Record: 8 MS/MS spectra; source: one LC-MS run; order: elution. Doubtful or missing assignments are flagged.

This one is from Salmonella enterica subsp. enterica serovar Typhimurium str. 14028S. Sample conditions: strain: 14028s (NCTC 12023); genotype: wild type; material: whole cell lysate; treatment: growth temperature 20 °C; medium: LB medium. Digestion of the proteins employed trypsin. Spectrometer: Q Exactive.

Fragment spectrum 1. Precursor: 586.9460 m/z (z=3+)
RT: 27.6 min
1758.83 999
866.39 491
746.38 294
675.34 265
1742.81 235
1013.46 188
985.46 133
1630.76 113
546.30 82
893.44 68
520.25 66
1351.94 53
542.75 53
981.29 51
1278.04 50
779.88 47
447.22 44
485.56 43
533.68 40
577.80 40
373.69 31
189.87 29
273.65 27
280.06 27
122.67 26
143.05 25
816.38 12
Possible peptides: {"AEHRGGSGNFAENREK": 0.90}
Mass error: -1.8 ppm | Explained intensity: 79% | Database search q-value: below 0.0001
Labelled peaks: y4 at 546.30, y4++ at 273.65, y5 +E at 675.34, y6 +A at 746.38, y6++ at 373.69, y7 +F at 893.44, y7++ at 447.22, y14++ at 779.88, y14+++ at 520.25, b9 at 866.39, b10 +F at 1013.46, b11++ +A at 542.75, a10 at 985.46, prec at 1758.83

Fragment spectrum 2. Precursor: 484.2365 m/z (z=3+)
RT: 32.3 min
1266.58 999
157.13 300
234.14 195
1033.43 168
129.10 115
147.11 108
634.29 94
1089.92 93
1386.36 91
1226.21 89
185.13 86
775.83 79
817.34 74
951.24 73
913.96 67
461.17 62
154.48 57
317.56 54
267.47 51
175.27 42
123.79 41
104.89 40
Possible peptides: {"ALSEVRANC(+57.02)TDSK": 0.90}
Mass error: -0.4 ppm | Explained intensity: 61% | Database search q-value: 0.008
Labelled peaks: y1 +K at 147.11, y2 +S at 234.14, y11 at 1266.58, b2 +AL at 185.13, y1-H2O at 129.10, a2 at 157.13

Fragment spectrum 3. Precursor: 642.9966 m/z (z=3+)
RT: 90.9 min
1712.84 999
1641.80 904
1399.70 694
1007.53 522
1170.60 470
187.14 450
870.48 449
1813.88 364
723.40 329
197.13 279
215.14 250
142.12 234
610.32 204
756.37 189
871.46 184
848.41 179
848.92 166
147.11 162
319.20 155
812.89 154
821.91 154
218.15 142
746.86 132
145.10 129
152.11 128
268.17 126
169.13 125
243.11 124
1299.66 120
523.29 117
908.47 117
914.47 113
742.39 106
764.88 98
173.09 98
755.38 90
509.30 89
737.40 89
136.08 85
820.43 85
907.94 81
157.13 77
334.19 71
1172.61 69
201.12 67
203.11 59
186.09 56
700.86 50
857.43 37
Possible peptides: {"LTANQTQYHFLSGFTAK": 0.99}
Mass error: +2.3 ppm | Explained intensity: 76% | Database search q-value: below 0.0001
Labelled peaks: y1 +K at 147.11, y2 +A at 218.15, y3 +T at 319.20, y5 +GF at 523.29, y6 +S at 610.32, y7 +L at 723.40, y8 +F at 870.48, y9 +H at 1007.53, y10 +Y at 1170.60, y12 +TQ at 1399.70, y14 +NQ at 1641.80, y15 +A at 1712.84, y16 +T at 1813.88, b2 +LT at 215.14, y2-NH3 at 201.12, y13-H2O++ at 755.38, y14-NH3++ at 812.89, y15-NH3++ at 848.41, b2-H2O at 197.13, b3-H2O at 268.17, b11-H2O at 1299.66, a2 at 187.14, internal TA-CO at 145.10, internal TA at 173.09, internal AN at 186.09, internal NQ at 243.11, Imm-Y at 136.08

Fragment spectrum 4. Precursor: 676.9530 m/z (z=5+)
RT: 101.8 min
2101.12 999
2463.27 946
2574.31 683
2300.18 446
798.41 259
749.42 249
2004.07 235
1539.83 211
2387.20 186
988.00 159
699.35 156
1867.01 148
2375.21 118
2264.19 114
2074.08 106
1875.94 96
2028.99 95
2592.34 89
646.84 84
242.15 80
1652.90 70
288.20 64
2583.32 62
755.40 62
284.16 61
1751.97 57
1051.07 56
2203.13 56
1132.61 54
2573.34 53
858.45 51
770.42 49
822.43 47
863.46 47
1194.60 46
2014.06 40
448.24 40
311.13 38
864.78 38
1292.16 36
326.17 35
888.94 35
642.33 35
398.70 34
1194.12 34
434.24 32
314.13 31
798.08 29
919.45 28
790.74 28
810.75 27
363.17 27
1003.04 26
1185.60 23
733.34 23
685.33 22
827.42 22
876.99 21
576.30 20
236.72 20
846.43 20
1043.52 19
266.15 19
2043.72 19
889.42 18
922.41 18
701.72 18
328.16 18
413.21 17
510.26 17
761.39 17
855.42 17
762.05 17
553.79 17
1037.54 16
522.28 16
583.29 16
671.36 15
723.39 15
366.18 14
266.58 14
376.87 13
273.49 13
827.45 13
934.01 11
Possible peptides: {"YLHDLGVPVSPEVVVARGEQEGWNPEFTKK": 0.90}
Mass error: +2.5 ppm | Explained intensity: 31% | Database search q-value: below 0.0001
Labelled peaks: y6 at 749.42, y7 +N at 863.46, y9++ +GW at 553.79, y15++ at 888.94, y16 +V at 1875.94, y17++ +V at 988.00, y18 +V at 2074.08, y18++ at 1037.54, y19 +E at 2203.13, y20 +P at 2300.18, y21 +S at 2387.20, y21++ at 1194.12, y23 +PV at 2583.32, y23++ at 1292.16, b5 at 642.33, b6 +G at 699.35, b7 +V at 798.41, b8++ +P at 448.24, y7-NH3 at 846.43, y21-NH3++ at 1185.60, a7 at 770.42, internal PVS-H2O at 266.15, internal PVS at 284.16, internal SPE at 314.13, internal PEV at 326.17, internal LHD at 366.18, internal VSPE at 413.21, internal PVSPE at 510.26

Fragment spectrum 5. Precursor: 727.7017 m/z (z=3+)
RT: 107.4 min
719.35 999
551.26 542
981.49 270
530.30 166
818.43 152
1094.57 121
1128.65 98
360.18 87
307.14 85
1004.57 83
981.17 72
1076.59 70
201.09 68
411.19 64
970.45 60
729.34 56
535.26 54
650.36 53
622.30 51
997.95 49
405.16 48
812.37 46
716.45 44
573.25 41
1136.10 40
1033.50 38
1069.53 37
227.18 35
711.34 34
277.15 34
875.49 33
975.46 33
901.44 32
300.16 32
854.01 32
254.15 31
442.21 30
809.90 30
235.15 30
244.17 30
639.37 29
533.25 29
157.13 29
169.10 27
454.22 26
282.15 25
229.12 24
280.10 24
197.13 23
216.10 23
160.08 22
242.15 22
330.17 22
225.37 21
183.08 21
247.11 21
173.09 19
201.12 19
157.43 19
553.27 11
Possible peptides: {"EAVEATGATASVIYVPAPFC(+57.02)K": 0.99}
Mass error: +0.4 ppm | Explained intensity: 70% | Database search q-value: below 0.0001
Labelled peaks: y2 +C(+57.02)K at 307.14, y3 +F at 454.22, y4 +P at 551.26, y5 +A at 622.30, y6 +P at 719.35, y6++ at 360.18, y7 +V at 818.43, y8 +Y at 981.49, y9 +I at 1094.57, b2 +EA at 201.09, b3 +V at 300.16, b8 at 729.34, b10 +TA at 901.44, y4-H2O at 533.25, b2-H2O at 183.08, b3-H2O at 282.15, b4-H2O at 411.19, b8-H2O at 711.34, b9-H2O at 812.37, b11-H2O at 970.45, b12-H2O at 1069.53, a2 at 173.09, internal PA at 169.10, internal VP at 197.13, internal VE-CO at 201.12, internal VE at 229.12, internal IY at 277.15, internal PFC(+57.02) at 405.16, internal PAPFC(+57.02) at 573.25

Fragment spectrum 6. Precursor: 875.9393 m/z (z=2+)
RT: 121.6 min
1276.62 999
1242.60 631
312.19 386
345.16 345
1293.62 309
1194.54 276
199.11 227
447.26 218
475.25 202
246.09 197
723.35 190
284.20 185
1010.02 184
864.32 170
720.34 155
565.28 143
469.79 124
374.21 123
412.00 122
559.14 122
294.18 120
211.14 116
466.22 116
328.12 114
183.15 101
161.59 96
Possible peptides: {"TPLYPDDILWNFEK": 0.90}
Mass error: +1.5 ppm | Explained intensity: 53% | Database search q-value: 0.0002
Labelled peaks: y5 at 723.35, y10 at 1276.62, y11++ +Y at 720.34, b2 +TP at 199.11, b3 +L at 312.19, b4 +Y at 475.25, b3-H2O at 294.18, a3 at 284.20, a4 at 447.26, internal PL-CO at 183.15, internal PL at 211.14, internal PDD at 328.12, internal PLY at 374.21

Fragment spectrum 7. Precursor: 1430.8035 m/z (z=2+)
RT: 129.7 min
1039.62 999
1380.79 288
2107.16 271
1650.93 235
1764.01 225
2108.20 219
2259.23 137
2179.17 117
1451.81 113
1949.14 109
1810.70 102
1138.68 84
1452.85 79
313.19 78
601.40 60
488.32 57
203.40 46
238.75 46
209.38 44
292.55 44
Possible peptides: {"AQILQQAGTSVLAQANQVPQNVLSLLR": 0.90}
Mass error: -0.2 ppm | Explained intensity: 70% | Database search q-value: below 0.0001
Labelled peaks: y4 at 488.32, y5 +L at 601.40, y9 at 1039.62, y10 +V at 1138.68, y12 +NQ at 1380.79, y13 +A at 1451.81, y15 +AQ at 1650.93, y16 +L at 1764.01, y20 at 2108.20, b3 +AQI at 313.19

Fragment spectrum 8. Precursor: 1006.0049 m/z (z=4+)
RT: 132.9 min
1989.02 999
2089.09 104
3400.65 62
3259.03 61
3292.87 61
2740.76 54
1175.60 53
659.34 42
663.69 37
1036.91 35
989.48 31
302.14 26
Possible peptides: {"TAEMLLGEQENVGWIDFVPGENAETLIEKYNAQLAK": 0.60}
Labelled peaks: y18 at 1989.02, y18+++ at 663.69, y21++ +DFV at 1175.60, b3 +TAE at 302.14, b6 +MLL at 659.34